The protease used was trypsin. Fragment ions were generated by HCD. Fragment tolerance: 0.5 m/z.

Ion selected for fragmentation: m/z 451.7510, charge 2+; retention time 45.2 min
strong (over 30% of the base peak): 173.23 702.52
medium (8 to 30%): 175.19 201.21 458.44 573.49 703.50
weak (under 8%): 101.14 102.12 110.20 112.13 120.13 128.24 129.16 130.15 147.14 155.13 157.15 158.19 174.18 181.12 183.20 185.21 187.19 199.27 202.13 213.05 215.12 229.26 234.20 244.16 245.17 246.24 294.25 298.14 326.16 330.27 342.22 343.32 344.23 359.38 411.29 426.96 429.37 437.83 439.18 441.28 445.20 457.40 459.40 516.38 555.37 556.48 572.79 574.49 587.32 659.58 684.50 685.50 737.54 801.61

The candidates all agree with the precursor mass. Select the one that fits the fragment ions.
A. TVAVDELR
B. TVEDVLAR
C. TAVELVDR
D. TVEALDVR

Which one? B, TVEDVLAR.

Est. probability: 99%
Fragment annotation:
173.23	a2
175.19	y1
183.20	b2-H2O
201.21	b2
229.26	y2-NH3
246.24	y2
359.38	y3
458.44	y4
459.40	y4 M+1
573.49	y5
574.49	y5 M+1
684.50	y6-H2O
702.52	y6
703.50	y6 M+1
801.61	y7